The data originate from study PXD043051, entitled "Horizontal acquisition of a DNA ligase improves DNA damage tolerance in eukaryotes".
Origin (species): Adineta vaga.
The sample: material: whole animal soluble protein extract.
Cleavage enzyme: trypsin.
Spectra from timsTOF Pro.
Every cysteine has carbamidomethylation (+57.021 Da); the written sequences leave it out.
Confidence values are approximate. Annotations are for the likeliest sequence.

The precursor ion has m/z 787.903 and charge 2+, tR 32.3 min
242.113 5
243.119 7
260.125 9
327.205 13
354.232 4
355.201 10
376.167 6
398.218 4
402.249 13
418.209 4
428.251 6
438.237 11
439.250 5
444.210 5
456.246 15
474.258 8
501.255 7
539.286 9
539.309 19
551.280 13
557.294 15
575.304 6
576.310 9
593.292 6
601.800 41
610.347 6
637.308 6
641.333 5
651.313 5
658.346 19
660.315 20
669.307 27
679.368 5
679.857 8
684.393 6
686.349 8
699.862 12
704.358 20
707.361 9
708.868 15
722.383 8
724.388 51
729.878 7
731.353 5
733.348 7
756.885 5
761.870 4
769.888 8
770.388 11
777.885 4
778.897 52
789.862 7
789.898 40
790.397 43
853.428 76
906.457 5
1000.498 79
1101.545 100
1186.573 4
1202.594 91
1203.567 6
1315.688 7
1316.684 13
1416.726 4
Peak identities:
1101.545 → y(9)
1202.594 → y(10)
1000.498 → y(8)
853.428 → y(7)
778.897 → parent-H2O^2
724.388 → y(6)
601.800 → y(10)^2
704.358 → b(7)-H2O
658.346 → y(11)^2
539.309 → y(4)
557.294 → b(6)-H2O
456.246 → b(5)-H2O
708.868 → y(12)^2
402.249 → y(3)
551.280 → y(9)^2
699.862 → y(12)-H2O^2
355.201 → b(4)-H2O
260.125 → b(3)
707.361 → y(6)-NH3
474.258 → b(5)
722.383 → b(7)
1315.688 → y(11)
593.292 → y(10)-NH3^2
610.347 → y(5)
575.304 → b(6)
242.113 → b(3)-H2O
1416.726 → y(12)
418.209 → y(7)-H2O^2
Call: TGTITTFENAHNLR
Match confidence: 0.99
Not ruled out: none found
Molecular formula: C67H107N21O23
Monoisotopic mass: 1573.7849 Da
Matched intensity: 67%
Backbone bonds with an ion: 10 of 13
Residues the ladder does not order: T1-G2, N12-R14